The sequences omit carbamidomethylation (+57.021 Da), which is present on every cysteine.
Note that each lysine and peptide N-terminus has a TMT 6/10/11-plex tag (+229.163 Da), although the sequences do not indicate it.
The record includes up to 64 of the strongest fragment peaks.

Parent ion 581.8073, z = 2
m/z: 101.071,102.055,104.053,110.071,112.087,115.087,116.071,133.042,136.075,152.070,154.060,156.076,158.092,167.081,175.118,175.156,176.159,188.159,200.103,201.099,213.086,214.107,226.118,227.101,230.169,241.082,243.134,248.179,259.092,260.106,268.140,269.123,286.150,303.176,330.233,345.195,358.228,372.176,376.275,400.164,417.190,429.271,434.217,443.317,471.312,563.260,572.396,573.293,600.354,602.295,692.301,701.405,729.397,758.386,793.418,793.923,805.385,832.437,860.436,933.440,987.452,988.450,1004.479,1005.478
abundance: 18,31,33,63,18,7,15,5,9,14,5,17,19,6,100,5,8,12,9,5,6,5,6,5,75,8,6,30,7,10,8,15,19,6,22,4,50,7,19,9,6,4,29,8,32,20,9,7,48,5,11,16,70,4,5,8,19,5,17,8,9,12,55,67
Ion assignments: 175.12 [y1], 303.18 [y2], 434.22 [y3], 563.26 [y4], 692.30 [y5], 805.39 [y6], 358.23 [b1], 471.31 [b2], 600.35 [b3], 729.40 [b4], 860.44 [b5], 158.09 [y1-NH3], 286.15 [y2-NH3], 417.19 [y3-NH3], 330.23 [a1], 443.32 [a2], 701.41 [a4], 832.44 [a5], 573.29 [prec-NH3++], 241.08 [EE-H2O internal], 243.13 [IE internal], 259.09 [EE internal], 260.11 [MQ internal], 372.18 [IEE internal], 101.07 [Q immonium], 102.06 [E immonium], 104.05 [M immonium], 112.09 [R-NH3 immonium], 230.17 [cleaved tag]
Proposed peptides:
1. QIEEMQR, 99%
Elemental formula: C45[13C]4H84N13[15N]O16S | Monoisotopic mass: 1161.6015 Da | Precursor error: -1.2 ppm | Intensity explained: 60% | Bonds covered: 6 of 6 | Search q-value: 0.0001 | Source protein: Exostosin-2 (EXT2, Q93063) | Species: Homo sapiens | Observed mass: 1161.600 Da

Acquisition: The sample analysed here came from Homo sapiens. Recorded for this sample: strain: A549; material: cells; time: 3 days after transfection; medium: DMEM with 10% fetal calf serum; mixed conditions: siControl and siKMT9alpha knock-down, 4 replicates each. The proteins had been digested by trypsin. Instrument: Q Exactive (fragmentation by HCD).